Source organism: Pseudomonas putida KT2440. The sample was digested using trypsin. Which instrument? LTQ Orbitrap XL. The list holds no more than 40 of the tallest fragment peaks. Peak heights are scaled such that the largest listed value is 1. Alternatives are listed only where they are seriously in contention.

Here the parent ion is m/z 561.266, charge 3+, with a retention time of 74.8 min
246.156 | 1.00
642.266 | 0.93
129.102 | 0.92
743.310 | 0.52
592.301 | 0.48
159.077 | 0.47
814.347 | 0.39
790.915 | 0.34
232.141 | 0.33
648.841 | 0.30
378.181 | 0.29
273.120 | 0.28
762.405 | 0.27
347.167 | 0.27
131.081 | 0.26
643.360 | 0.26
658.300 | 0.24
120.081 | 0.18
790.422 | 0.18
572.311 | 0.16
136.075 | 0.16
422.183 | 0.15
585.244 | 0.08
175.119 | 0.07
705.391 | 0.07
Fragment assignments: 175.119 (y1+) | 422.183 (y3+) | 585.244 (y4+) | 642.266 (y5+) | 743.310 (y6+) | 814.347 (y7+) | 658.300 (b6+) | 378.181 (b7++) | 136.075 (immonium Y)
Interpretation: LDKDGEPLATGYSC(cam)R - confident
Mods: carbamidomethylation on C14 | Calculated mass: 1680.7777 Da | Share of listed intensity explained: 33% | Bonds covered: 8 of 14 | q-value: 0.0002 | Measured neutral mass: 1680.776 Da | Order not fixed by the main ion series: L1-E6, S13-C14